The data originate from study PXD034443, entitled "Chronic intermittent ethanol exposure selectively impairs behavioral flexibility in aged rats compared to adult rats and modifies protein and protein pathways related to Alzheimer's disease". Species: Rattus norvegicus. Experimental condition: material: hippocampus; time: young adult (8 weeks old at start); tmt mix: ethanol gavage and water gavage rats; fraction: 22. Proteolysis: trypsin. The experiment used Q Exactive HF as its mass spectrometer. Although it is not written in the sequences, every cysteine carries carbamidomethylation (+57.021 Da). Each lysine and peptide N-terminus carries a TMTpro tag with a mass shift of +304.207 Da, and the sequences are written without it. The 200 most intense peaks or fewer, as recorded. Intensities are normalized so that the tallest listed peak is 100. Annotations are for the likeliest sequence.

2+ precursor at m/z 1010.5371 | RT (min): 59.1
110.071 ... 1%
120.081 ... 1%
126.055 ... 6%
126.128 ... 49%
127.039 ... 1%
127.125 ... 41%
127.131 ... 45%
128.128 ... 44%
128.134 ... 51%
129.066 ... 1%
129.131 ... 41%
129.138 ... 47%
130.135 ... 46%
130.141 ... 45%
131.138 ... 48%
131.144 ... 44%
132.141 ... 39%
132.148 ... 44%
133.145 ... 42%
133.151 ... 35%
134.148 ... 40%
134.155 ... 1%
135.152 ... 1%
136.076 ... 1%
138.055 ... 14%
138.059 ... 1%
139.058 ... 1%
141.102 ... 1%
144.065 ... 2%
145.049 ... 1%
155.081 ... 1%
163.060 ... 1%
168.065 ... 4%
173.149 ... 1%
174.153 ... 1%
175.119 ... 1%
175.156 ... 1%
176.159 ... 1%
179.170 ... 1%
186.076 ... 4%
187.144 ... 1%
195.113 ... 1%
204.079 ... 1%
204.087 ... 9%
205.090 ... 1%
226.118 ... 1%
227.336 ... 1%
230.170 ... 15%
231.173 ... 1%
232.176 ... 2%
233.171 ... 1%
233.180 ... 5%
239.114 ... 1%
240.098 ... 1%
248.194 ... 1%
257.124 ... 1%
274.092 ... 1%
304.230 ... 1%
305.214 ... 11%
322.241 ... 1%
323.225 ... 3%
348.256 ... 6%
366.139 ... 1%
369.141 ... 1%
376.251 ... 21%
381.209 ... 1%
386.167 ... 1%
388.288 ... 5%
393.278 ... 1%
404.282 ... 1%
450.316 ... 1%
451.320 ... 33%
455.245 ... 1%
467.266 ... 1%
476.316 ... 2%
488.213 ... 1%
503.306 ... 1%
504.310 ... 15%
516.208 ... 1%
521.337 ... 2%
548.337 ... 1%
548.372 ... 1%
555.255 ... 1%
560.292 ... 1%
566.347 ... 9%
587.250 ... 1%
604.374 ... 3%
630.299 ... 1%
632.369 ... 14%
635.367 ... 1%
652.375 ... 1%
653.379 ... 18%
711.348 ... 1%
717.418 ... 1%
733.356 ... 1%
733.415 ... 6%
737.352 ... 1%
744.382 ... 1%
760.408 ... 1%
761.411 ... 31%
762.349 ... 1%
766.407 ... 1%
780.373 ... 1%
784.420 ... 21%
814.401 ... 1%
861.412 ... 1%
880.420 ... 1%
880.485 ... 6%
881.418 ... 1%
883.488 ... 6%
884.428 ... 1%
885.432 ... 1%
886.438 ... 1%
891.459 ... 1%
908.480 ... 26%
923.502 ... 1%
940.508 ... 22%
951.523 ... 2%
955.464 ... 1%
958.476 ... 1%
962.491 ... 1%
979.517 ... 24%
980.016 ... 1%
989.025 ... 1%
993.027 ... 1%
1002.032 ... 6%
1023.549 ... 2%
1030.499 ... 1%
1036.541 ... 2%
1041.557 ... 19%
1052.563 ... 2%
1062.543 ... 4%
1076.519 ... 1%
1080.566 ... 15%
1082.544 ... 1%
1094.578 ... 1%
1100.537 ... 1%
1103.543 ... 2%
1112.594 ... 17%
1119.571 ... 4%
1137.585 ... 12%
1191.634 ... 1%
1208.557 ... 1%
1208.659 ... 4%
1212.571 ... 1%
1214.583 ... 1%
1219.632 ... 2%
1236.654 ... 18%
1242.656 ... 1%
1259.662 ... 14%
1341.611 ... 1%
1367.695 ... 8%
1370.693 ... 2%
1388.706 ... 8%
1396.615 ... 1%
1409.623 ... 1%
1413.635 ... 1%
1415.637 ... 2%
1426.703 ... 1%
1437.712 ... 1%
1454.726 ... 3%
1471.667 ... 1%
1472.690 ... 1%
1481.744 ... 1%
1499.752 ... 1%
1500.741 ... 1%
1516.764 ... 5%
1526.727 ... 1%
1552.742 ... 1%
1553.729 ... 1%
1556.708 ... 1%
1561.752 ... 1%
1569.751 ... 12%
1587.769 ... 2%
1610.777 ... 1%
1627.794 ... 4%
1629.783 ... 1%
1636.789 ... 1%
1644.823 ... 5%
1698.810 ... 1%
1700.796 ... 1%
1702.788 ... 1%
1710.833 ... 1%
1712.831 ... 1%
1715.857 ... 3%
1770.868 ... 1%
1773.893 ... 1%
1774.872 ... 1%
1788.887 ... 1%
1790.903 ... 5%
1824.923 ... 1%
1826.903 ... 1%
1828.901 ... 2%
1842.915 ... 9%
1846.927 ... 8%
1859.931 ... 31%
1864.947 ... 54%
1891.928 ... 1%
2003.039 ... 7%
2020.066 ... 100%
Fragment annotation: 451.320 -> y1; 566.347 -> y2; 653.379 -> y3; 784.420 -> y4; 883.488 -> y5; 940.508 -> y6; 1041.557 -> y7; 1112.594 -> y8; 1259.662 -> y9; 1388.706 -> y10; 1516.764 -> y11; 1644.823 -> y12; 376.251 -> b1; 504.310 -> b2; 632.369 -> b3; 761.411 -> b4; 908.480 -> b5; 979.517 -> b6; 1080.566 -> b7; 1137.585 -> b8; 1236.654 -> b9; 1367.695 -> b10; 1454.726 -> b11; 1569.751 -> b12; 548.337 -> y2-H2O; 635.367 -> y3-H2O; 766.407 -> y4-H2O; 1023.549 -> y7-H2O; 1094.578 -> y8-H2O; 1370.693 -> y10-H2O; 1627.794 -> y12-NH3; 814.401 -> y12-NH3++; 744.382 -> b4-NH3; 891.459 -> b5-NH3; 962.491 -> b6-NH3; 1119.571 -> b8-H2O; 1219.632 -> b9-NH3; 1437.712 -> b11-NH3; 348.256 -> a1; 476.316 -> a2; 604.374 -> a3; 733.415 -> a4; 880.485 -> a5; 951.523 -> a6; 1052.563 -> a7; 1208.659 -> a9; 1002.032 -> p-NH3++; 2020.066 -> p; 257.124 -> internal QQ; 386.167 -> internal QQE; 120.081 -> F immonium; 305.214 -> whole tag; 126.128 -> reporter ion; 127.125 -> reporter ion; 127.131 -> reporter ion; 128.128 -> reporter ion; 128.134 -> reporter ion; 129.131 -> reporter ion; 129.138 -> reporter ion; 130.135 -> reporter ion; 130.141 -> reporter ion; 131.138 -> reporter ion; 131.144 -> reporter ion; 132.141 -> reporter ion; 132.148 -> reporter ion; 133.145 -> reporter ion; 133.151 -> reporter ion; 134.148 -> reporter ion; 134.155 -> reporter ion; 135.152 -> reporter ion
Top hit: AQQEFATGVMSN(+0.98)K (confidence 0.99)
Precursor mass error: +0.2 ppm
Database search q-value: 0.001
Protein match: Secretory carrier-associated membrane protein 1 (Scamp1, P56603)
Species: Rattus norvegicus
Observed mass: 2019.060 Da
Order not shown by the fragments: none